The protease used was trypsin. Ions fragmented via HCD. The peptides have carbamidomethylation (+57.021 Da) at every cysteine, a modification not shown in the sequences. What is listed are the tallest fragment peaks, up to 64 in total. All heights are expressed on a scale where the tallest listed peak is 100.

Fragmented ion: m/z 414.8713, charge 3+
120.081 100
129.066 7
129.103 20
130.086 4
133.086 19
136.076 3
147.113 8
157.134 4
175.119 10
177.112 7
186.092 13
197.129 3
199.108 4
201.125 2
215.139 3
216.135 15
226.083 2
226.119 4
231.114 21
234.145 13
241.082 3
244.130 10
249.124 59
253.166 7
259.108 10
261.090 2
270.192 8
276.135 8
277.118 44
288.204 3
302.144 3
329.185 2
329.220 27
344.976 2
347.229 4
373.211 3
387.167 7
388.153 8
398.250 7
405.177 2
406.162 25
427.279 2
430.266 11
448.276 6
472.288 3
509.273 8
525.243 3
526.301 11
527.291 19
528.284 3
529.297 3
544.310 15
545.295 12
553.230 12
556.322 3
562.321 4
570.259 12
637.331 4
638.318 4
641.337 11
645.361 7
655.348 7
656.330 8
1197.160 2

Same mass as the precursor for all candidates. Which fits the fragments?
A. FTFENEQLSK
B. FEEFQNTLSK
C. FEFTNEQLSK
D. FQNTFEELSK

The answer is FEEFQNTLSK, option B. b and y ions matched to peaks: 5 for A, 8 for B, 5 for C and 4 for D.

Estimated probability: 99%
Peak assignments:
120.081	Imm-F
129.103	y1-H2O+
130.086	y1-NH3+
147.113	y1+
197.129	internal TL-H2O
201.125	internal LS
215.139	internal TL
216.135	y2-H2O+
234.145	y2+
249.124	a2+
259.108	b2-H2O+
276.135	internal FQ
277.118	b2+
329.185	internal NTL
329.220	y3-H2O+
347.229	y3+
387.167	internal EFQ-H2O
388.153	b3-H2O+
405.177	internal EFQ
406.162	b3+
430.266	y4-H2O+
448.276	y4+
544.310	y5-H2O+
545.295	y5-NH3+
553.230	b4+
562.321	y5+